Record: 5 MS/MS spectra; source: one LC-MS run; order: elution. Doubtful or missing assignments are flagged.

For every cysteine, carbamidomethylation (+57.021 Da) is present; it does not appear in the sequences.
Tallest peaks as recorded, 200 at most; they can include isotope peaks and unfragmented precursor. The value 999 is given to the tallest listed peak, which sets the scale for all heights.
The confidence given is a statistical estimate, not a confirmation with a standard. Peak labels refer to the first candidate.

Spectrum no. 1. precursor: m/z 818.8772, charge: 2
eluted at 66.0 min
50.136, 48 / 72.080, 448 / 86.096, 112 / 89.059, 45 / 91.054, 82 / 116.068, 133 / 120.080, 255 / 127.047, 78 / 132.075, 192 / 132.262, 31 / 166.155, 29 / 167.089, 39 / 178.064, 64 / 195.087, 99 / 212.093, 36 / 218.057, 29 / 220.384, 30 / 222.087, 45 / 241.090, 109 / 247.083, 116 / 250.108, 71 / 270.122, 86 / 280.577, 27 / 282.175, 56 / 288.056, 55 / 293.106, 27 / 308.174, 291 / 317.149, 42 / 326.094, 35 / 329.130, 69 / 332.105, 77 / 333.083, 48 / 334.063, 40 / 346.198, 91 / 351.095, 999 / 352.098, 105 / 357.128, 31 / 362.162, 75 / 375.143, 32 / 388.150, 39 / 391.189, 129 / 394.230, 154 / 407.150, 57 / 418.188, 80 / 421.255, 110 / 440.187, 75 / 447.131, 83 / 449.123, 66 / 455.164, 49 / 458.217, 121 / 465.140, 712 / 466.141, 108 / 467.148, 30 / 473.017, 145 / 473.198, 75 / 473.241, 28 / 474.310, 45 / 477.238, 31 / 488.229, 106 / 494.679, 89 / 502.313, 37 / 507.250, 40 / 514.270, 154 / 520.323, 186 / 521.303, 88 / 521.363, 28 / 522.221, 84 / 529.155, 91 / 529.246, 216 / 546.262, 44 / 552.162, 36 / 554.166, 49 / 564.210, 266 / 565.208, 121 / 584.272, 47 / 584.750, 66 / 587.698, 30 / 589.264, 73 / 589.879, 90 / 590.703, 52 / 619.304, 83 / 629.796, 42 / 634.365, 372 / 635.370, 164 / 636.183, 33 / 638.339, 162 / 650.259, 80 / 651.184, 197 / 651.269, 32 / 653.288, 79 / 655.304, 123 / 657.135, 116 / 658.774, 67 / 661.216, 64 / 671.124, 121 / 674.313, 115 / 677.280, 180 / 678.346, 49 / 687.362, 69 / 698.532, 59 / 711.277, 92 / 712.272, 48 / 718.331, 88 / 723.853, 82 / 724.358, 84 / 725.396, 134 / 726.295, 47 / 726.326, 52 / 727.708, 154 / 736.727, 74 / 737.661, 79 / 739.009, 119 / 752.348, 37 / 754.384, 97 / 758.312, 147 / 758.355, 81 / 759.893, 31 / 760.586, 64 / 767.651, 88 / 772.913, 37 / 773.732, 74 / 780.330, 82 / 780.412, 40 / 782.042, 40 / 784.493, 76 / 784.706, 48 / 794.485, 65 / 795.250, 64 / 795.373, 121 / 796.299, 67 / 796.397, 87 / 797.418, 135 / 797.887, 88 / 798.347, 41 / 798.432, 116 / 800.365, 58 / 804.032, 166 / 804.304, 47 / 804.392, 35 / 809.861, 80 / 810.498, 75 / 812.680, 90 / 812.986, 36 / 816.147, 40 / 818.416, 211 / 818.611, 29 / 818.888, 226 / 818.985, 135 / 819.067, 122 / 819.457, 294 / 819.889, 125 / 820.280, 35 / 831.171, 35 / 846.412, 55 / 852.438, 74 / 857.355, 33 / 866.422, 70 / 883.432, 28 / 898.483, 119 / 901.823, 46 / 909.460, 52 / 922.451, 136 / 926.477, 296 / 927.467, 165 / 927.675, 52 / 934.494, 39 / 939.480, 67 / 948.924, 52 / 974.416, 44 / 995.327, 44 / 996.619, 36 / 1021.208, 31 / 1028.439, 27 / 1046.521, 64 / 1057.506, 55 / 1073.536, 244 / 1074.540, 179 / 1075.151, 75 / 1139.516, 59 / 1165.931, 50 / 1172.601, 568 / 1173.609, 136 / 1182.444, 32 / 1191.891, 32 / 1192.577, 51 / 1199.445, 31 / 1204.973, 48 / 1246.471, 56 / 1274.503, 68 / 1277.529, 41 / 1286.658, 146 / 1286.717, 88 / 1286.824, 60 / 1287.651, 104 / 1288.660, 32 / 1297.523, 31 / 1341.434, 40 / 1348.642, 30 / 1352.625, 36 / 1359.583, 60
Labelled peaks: none made
Interpretation: not identified

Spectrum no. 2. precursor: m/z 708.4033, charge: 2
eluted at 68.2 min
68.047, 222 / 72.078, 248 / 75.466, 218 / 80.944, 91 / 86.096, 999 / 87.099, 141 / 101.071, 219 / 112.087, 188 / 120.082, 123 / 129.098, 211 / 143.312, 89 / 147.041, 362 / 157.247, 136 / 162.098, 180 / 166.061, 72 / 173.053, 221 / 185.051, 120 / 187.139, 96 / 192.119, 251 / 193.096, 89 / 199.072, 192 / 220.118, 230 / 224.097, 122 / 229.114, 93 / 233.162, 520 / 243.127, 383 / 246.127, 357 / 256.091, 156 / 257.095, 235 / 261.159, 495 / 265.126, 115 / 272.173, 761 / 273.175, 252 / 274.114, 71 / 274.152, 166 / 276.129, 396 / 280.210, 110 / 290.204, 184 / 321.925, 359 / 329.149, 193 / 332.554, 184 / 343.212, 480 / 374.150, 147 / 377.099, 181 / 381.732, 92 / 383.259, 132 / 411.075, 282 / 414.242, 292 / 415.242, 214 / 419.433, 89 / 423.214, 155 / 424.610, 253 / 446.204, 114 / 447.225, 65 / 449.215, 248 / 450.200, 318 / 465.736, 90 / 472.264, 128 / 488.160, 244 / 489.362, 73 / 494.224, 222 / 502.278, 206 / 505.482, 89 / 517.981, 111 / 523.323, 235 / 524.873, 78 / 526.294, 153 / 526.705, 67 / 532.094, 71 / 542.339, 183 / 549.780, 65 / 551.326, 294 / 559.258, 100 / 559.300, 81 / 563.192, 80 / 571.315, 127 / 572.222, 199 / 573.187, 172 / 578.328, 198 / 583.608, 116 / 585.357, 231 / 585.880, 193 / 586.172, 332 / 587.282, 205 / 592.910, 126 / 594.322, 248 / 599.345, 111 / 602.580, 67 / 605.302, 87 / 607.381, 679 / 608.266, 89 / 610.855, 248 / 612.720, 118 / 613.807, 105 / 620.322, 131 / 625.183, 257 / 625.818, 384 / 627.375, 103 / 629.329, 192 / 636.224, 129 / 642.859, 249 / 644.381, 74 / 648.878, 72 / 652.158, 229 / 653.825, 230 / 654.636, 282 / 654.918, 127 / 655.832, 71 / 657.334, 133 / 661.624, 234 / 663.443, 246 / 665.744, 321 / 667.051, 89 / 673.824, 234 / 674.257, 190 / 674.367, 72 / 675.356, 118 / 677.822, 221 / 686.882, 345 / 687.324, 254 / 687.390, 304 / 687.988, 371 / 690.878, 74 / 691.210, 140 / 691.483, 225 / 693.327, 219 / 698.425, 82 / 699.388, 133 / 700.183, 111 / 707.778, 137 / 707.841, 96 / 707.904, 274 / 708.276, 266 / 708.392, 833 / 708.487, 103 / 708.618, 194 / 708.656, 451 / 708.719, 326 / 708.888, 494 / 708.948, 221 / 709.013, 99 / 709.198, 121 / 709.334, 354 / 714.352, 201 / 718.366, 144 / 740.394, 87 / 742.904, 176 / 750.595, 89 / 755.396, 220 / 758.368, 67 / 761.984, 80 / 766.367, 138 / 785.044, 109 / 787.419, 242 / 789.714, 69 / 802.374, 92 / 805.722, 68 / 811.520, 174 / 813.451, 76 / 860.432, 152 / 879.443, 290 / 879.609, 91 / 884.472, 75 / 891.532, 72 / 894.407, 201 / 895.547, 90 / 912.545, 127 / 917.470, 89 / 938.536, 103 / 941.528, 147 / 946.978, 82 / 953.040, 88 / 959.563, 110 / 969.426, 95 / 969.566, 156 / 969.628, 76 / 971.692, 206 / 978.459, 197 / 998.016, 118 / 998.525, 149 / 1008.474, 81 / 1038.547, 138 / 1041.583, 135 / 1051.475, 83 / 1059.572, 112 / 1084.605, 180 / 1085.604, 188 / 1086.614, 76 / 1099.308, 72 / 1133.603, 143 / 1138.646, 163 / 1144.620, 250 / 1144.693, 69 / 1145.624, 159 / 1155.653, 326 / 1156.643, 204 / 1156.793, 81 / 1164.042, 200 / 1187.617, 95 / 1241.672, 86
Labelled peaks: y2 +PR (272.17), y3 +A (343.21), y4 +A (414.24), y5 +K(carb) (585.36), y6 +L (698.43), y7 +L (811.52), y8 +T (912.55), y9 +G (969.57), y10 +D (1084.61), y11 +A (1155.65), y11(2+) (578.33), b2 +IF (261.16), b4 +AD (447.23), b6 +GT (605.30), b7 +L (718.37), b11 (1144.62), b12 +P (1241.67), y8-NH3 (895.55), y12-H2O(2+) (642.86), b6-H2O (587.28), b8-H2O (813.45), a2 (233.16), precursor-H2O(2+) (699.39), L/I immonium (86.10), R-NH3 immonium (112.09), F immonium (120.08), L/I immonium+i (87.10), y2+i (273.18), y10+i (1085.60), y10+2i (1086.61), b11+i (1145.62)
Interpretation: IFADGTLLK(carb)AAPR 85%

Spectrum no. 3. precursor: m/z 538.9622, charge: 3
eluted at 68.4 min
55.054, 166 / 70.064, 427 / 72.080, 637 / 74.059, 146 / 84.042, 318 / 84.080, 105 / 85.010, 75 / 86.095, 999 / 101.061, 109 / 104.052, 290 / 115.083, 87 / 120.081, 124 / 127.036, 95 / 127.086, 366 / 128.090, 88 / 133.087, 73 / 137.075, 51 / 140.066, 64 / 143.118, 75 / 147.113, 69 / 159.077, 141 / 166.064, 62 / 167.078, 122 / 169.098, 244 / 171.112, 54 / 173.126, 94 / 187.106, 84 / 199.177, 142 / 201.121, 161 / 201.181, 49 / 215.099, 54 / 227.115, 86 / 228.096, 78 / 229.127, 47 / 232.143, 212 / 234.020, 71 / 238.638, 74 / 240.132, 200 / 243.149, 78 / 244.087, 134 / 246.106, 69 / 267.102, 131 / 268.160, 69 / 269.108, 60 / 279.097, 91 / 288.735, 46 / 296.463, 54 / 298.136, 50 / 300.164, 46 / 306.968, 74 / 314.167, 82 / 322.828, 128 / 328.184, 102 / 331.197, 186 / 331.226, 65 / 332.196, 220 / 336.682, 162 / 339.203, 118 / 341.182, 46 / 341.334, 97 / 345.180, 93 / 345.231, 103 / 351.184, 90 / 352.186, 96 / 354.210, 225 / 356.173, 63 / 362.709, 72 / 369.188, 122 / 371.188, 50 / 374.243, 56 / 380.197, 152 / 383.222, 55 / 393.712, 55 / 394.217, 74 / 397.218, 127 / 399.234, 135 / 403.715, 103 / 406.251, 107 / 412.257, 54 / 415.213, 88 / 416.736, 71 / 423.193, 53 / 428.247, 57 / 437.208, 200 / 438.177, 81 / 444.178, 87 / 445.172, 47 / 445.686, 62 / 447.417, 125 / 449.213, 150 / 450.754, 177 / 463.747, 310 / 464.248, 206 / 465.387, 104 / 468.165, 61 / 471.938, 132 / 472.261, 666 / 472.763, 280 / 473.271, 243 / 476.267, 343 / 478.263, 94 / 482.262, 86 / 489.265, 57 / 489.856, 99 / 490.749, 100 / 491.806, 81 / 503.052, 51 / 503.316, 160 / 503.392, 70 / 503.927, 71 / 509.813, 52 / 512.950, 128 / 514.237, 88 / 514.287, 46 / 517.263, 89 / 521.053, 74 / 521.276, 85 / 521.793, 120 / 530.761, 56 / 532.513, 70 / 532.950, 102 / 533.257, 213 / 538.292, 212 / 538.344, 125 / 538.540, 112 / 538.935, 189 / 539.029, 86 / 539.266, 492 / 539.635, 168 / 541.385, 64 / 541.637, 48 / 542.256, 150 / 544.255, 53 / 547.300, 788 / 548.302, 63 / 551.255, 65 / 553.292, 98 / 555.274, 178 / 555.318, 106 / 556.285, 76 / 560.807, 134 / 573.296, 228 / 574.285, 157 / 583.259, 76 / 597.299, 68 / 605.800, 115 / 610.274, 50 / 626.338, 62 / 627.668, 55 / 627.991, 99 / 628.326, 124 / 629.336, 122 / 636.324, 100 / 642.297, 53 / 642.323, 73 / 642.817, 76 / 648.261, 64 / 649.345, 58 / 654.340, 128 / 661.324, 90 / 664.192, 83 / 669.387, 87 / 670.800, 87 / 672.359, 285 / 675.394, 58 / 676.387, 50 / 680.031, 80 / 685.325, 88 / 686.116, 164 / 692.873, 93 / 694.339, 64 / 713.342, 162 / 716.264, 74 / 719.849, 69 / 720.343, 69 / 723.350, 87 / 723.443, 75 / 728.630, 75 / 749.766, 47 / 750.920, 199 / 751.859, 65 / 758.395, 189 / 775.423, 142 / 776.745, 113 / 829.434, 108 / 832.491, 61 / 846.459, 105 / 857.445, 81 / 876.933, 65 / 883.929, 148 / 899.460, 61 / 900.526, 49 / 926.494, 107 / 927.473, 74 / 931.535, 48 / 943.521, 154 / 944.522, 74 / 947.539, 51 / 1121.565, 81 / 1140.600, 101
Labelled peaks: y2 +GR (232.14), y3 +L (345.23), y4 +M (476.27), y4(2+) (238.64), y5 +A (547.30), y7 +GK(carb) (775.42), y8 +A (846.46), y9 +P (943.52), y9(2+) (472.26), y10(2+) +V (521.79), b2 +TG (159.08), b3 +S (246.11), b6 +IVD (573.30), b7 +V (672.36), y7-NH3 (758.40), y8-NH3 (829.43), y8-NH3(2+) (415.21), y9-NH3 (926.49), y9-NH3(2+) (463.75), y11-NH3 (1140.60), y13-H2O(2+) (676.39), b3-H2O (228.10), b4-H2O (341.18), b6-H2O (555.27), b7-H2O (654.34), a1 (74.06), precursor-H2O(3+) (532.95), int(LG-CO) (143.12), int(PA) (169.10), int(LG) (171.11), int(PAGK(carb)) (397.22), P immonium (70.06), V immonium (72.08), L/I immonium (86.10), M immonium (104.05), y9-NH3(2+)+i (464.25), y9(2+)+i (472.76), y5+i (548.30), y9+i (944.52)
Interpretation: TGSIVDVPAGK(carb)AMLGR 90%

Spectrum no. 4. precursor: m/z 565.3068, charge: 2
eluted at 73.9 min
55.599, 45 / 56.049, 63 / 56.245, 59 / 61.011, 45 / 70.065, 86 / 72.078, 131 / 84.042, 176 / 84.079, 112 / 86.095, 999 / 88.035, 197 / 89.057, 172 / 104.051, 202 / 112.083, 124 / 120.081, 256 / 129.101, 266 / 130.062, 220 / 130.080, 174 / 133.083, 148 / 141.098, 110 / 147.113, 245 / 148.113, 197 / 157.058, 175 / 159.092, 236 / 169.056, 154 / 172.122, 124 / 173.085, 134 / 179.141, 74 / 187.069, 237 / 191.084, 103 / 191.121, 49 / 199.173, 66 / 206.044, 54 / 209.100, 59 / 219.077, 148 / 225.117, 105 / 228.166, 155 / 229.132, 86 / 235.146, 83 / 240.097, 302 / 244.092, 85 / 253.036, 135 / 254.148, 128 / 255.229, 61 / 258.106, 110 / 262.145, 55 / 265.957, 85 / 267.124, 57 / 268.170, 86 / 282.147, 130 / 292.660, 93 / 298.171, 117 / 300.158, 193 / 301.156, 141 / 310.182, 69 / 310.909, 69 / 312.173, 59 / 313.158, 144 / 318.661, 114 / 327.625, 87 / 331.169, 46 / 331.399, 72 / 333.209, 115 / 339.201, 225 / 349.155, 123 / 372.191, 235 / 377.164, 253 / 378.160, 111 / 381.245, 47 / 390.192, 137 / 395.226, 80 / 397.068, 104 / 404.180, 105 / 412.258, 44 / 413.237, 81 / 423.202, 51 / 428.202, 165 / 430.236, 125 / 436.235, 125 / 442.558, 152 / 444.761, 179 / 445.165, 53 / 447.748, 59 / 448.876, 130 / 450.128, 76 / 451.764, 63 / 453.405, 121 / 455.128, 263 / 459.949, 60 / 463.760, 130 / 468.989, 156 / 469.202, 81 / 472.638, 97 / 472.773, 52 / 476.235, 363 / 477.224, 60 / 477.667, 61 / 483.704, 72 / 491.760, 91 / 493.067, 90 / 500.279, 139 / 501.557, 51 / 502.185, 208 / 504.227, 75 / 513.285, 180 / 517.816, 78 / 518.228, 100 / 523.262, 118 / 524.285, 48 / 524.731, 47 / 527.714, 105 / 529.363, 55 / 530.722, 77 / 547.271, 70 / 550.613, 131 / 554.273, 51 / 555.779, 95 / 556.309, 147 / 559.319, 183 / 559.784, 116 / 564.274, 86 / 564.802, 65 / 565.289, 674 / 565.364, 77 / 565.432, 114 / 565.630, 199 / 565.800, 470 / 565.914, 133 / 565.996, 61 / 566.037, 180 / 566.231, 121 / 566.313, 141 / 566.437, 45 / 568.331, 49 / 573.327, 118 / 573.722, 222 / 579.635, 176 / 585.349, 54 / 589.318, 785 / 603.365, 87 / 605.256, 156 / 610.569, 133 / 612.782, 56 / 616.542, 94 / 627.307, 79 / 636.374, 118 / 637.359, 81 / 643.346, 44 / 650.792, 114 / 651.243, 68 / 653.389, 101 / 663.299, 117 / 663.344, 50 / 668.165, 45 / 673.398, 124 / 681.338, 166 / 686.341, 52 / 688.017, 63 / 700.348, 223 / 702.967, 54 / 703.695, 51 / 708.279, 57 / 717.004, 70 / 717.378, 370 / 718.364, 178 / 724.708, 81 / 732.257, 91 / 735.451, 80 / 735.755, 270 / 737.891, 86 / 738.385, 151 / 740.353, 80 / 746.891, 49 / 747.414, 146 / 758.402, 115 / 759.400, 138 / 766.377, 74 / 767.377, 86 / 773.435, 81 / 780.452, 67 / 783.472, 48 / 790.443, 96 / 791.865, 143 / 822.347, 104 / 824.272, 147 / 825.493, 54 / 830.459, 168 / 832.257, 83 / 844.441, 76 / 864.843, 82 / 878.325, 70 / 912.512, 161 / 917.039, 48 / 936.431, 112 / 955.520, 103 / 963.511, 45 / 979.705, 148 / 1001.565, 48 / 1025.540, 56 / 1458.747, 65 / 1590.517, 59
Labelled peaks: y1 +K (147.11), y3 +S(fo)D (377.16), y4 +V (476.24), y5 +L (589.32), y6 +Q (717.38), y7 +L (830.46), b2 +EG (187.07), b3 +L (300.16), b4 +L (413.24), y1-H2O (129.10), y6-NH3 (700.35), y8-NH3(2+) (463.76), b3-H2O (282.15), b4-H2O (395.23), b6-H2O (636.37), b6-NH3 (637.36), precursor-H2O(2+) (556.31), int(GLLQ) (412.26), V immonium (72.08), L/I immonium (86.10)
Interpretation: EGLLQLVS(fo)DK 90%

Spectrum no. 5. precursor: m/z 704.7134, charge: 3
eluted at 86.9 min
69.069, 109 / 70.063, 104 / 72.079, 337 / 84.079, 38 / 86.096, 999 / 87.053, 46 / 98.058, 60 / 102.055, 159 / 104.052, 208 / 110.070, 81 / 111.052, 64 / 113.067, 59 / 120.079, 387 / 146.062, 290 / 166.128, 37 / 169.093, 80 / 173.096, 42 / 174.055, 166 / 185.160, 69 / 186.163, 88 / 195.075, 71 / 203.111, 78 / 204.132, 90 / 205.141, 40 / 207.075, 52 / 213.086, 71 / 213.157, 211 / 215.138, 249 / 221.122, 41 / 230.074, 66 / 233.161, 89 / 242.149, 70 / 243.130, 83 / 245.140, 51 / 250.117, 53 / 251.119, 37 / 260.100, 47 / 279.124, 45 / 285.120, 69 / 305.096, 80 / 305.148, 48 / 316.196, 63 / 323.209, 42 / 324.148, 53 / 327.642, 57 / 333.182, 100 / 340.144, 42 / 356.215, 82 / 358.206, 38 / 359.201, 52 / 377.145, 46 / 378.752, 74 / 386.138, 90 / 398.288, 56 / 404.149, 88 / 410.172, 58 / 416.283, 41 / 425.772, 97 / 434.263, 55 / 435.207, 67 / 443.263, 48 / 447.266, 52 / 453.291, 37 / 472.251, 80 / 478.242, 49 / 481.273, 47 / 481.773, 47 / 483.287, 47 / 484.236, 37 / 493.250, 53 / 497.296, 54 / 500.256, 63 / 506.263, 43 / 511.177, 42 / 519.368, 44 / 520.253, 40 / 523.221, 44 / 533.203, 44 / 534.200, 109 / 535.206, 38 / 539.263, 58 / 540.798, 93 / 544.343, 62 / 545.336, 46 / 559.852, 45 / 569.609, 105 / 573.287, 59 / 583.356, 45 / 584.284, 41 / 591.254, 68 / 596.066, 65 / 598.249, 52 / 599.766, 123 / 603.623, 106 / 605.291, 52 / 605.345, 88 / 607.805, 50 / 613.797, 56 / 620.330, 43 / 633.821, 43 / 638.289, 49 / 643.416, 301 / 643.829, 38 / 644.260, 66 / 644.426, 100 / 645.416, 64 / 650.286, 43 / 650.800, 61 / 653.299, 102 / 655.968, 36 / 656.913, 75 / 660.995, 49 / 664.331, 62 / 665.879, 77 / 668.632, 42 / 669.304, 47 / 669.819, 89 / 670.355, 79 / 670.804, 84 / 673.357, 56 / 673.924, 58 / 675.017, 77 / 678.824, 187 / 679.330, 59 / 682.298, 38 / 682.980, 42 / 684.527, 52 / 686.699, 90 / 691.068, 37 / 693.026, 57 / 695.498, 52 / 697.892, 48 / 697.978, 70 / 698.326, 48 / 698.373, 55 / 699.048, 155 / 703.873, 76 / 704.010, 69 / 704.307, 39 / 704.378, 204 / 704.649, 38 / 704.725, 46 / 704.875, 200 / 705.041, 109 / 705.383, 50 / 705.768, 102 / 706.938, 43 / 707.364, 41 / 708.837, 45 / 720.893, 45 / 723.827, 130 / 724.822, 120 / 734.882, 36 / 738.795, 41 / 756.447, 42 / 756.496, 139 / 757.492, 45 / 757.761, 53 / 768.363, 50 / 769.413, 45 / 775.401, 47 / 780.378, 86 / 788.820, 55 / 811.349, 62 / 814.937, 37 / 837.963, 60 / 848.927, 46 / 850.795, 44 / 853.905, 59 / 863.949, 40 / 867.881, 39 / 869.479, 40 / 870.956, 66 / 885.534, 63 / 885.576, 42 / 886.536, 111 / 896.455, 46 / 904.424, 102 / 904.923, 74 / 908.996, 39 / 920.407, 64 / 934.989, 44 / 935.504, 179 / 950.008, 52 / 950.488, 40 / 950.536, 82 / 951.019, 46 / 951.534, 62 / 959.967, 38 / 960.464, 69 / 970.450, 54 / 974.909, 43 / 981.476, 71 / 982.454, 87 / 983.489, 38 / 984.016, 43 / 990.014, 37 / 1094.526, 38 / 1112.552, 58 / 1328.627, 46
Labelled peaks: y2 +GK (204.13), y4 +LV (416.28), y5 +Q (544.34), y6 +V (643.42), y7 +I (756.50), y7(2+) (378.75), y8 +E (885.53), y14(2+) (814.94), y16(2+) +LQ (935.50), b2 +EI (243.13), b3 +L (356.22), b6 +QRE (769.41), b9 +DDL (1112.55), b11(2+) +N(deam)E (678.82), b14(2+) +IVQ (848.93), b17(2+) +LVG (983.49), y8-H2O(2+) (434.26), b8-H2O (981.48), b8-NH3 (982.45), b9-H2O (1094.53), b10-H2O(2+) (605.29), b11-H2O(2+) (669.82), b15-H2O(2+) (896.46), a1 (102.06), a2 (215.14), precursor-NH3(3+) (699.05), V immonium (72.08), L/I immonium (86.10), b11(2+)+i (679.33)
Interpretation: EILQREDDLN(deam)EIVQLVGK 55%

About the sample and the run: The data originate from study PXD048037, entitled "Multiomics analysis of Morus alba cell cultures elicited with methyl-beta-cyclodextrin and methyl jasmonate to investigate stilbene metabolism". Derived from Morus alba. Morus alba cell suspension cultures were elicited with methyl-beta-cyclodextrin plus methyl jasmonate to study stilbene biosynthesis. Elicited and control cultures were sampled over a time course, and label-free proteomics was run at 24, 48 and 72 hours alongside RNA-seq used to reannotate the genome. Sample conditions: material: suspension culture cells; extract: total protein, phenol extraction, tryptic digest. The protease used was trypsin. Mass spectrometer: 6550 iFunnel Q-TOF LC/MS. Fragmentation method: CID.